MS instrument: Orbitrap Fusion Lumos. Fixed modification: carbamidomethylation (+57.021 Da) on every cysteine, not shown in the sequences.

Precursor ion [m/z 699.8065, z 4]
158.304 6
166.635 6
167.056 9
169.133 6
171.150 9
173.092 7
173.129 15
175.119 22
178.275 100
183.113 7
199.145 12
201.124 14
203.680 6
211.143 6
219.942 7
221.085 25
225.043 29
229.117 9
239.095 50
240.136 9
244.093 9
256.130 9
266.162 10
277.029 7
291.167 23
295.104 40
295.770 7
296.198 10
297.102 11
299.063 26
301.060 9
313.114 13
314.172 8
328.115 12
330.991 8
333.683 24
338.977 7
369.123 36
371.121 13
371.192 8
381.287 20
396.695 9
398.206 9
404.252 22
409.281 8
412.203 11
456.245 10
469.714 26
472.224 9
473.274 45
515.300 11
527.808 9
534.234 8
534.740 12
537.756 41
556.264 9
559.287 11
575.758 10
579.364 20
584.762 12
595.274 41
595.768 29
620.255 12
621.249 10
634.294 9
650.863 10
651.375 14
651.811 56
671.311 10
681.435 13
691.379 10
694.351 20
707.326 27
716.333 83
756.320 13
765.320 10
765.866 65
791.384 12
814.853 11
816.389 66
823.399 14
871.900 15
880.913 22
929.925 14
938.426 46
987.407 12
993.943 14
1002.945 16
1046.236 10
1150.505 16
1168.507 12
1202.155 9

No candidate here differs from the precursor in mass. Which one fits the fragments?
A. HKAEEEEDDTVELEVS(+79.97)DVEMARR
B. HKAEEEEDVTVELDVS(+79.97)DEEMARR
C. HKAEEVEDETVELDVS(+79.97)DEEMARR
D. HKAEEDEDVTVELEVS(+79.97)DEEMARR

(C)

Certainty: 99%
Fragment ions: internal TV-CO at 173.129 | y1 at 175.119 | internal TV-H2O at 183.113 | internal TV at 201.124 | internal EV at 229.117 | b2 at 266.162 | b7^2+ at 412.203 | b8^2+ at 469.714 | b9^2+ at 534.234 | y9-H3PO4^2+ at 537.756 | b10-H2O^2+ at 575.758 | b10^2+ at 584.762 | b5 at 595.274 | y15^3+ at 620.255 | b11^2+ at 634.294 | y11-H3PO4^2+ at 651.811 | b6 at 694.351 | y12-H3PO4^2+ at 716.333 | y12-H2O^2+ at 756.320 | y12^2+ at 765.320 | y13-H3PO4^2+ at 765.866 | y6 at 791.384 | y13^2+ at 814.853 | y14-H3PO4^2+ at 816.389 | b7 at 823.399 | y15-H3PO4^2+ at 880.913 | b8 at 938.426 | y16^2+ at 987.407 | y17-H3PO4^2+ at 1002.945 | b10-H2O at 1150.505 | b10 at 1168.507